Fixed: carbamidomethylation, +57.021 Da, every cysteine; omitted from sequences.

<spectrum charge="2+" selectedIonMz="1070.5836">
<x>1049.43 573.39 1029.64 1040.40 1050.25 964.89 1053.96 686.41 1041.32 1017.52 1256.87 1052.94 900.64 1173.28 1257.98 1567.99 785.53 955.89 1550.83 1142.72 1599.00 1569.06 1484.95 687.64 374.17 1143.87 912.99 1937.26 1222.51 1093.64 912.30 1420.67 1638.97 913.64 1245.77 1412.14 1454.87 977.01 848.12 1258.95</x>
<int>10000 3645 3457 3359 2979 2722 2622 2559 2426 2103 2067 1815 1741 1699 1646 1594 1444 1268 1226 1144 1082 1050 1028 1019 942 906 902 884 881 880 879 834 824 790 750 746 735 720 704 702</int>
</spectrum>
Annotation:
374.17,y4
573.39,y6
686.41,y7
785.53,y8
900.64,y9
964.89,y18²⁺
1029.64,y10
1093.64,b10-H2O
1142.72,y11
1143.87,y11+i
1256.87,y12
1257.98,y12+i
1454.87,b13
1484.95,y14
1550.83,b14-NH3
1567.99,b14
1569.06,b14+i
1599.00,y15
1638.97,b15
1937.26,b18
Peptide candidates:
  VISELNGK(+43.01)NIEDVIAQGIGK	0.90
Modifications: carbamylation on K8
Monoisotopic mass: 2139.1535 Da
Intensity explained: 46%
Protein match: Large ribosomal subunit protein P2 (RPLP2, P05387)
Organism: Homo sapiens
Precursor neutral mass: 2139.153 Da
Order not fixed by the main ion series: V1-I2, S3-L5, G7-K8, G17-I18, G19-K20

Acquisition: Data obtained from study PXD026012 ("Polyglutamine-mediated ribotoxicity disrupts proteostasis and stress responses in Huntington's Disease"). The study's record names Homo sapiens and Mus musculus. The sample: method: CID, ion trap MS/MS peak list (MaxQuant). enzyme=trypsin. Fragment m/z values are accurate only to about 0.5.